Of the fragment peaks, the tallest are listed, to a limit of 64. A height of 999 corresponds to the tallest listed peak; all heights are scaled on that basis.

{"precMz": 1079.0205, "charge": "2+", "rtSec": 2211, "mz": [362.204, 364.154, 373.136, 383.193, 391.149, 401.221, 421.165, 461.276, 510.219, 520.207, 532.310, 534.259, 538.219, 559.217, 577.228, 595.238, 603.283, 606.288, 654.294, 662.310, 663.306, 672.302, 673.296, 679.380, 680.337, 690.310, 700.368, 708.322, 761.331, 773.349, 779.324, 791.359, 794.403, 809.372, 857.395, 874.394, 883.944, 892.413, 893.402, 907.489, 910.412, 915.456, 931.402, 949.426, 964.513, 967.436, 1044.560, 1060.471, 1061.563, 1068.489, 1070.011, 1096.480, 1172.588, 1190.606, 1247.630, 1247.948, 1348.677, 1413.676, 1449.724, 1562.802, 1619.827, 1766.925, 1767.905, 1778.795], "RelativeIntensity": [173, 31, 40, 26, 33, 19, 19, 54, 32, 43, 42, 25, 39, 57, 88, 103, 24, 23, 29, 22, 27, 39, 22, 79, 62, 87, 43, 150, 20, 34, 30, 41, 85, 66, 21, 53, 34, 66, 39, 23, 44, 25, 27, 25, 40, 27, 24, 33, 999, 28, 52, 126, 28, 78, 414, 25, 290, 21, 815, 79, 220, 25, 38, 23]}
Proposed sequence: SSSEFGITTGEPGLDFAVSQK, 0.99
Calculated mass: 2156.0273 Da | Mass error: -0.4 ppm | Intensity explained: 84% | Bonds covered: 15 of 20 | Species: Ferrimicrobium acidiphilum
Ion assignments: 362.204 y(3) +SQK; 461.276 y(4) +V; 532.310 y(5) +A; 679.380 y(6) +F; 794.403 y(7) +D; 907.489 y(8) +L; 964.513 y(9) +G; 1061.563 y(10) +P; 1190.606 y(11) +E; 1247.630 y(12) +G; 1348.677 y(13) +T; 1449.724 y(14) +T; 1562.802 y(15) +I; 1619.827 y(16) +G; 883.944 y(17)²⁺ +F; 391.149 b(4); 538.219 b(5) +F; 595.238 b(6) +G; 708.322 b(7) +I; 809.372 b(8) +T; 910.412 b(9) +T; 967.436 b(10) +G; 1096.480 b(11) +E; 1172.588 y(11)-H2O; 373.136 b(4)-H2O; 520.207 b(5)-H2O; 577.228 b(6)-H2O; 690.310 b(7)-H2O; 791.359 b(8)-H2O; 892.413 b(9)-H2O; 949.426 b(10)-H2O; 510.219 a(5); 1068.489 a(11); 1070.011 precursor-H2O²⁺; 364.154 int. SEF; 383.193 int. PGLD

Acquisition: Source organism: Ferrimicrobium acidiphilum DSM 19497. Experimental condition: strain: DSM 19497; material: cells. Digest: trypsin. MS/MS on Orbitrap Fusion, fragmentation by HCD.